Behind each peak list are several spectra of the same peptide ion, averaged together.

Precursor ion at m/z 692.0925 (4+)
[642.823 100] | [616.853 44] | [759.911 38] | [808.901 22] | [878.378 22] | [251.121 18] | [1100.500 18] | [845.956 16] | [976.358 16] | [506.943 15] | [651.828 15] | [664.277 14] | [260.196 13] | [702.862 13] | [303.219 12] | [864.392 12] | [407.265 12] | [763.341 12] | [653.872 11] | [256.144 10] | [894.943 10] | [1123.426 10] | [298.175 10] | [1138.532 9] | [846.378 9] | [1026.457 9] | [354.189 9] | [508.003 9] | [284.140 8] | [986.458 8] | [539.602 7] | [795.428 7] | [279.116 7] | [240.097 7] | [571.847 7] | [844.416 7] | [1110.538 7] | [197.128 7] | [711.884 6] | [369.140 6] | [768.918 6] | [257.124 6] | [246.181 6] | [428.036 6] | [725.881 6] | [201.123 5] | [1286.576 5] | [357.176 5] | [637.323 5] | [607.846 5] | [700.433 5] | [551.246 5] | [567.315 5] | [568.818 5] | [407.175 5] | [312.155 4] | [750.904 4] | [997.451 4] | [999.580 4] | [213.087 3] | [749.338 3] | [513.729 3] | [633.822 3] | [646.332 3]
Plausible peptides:
1) MFQQEVTITAPN[+0.9840]GLHT[+79.9663]RPAAQFVK (confidence 99%)
Mods: deamidation on N12 and phosphorylation on T16; Chemical formula: C120H190N33O38PS; Intensity explained: 33%; Protein: Phosphocarrier protein HPr (ptsH, P0AA04); Taxon: Escherichia coli; Residues whose order the peaks leave open: M1-F2, Q4-E5, P11-N12, G13-Q21, V23-K24
Fragment ions:
- y2, 246.18
- y3++, 197.13
- y12++, 702.86
- y14++, 808.90
- y14+++, 539.60
- y15++, 844.42
- y16++, 894.94
- b2, 279.12
- b3, 407.18
- b5, 664.28
- b6, 763.34
- b7, 864.39
- y9-H3PO4, 999.58
- y10-H3PO4++, 568.82
- y12-H3PO4++, 653.87
- y14-H3PO4++, 759.91
- y15-H3PO4++, 795.43
- y16-H3PO4++, 845.96
- b7-H2O, 846.38
- a2, 251.12
- QEV internal, 357.18

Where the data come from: Species of origin: Escherichia coli. Spectra were acquired by HCD fragmentation.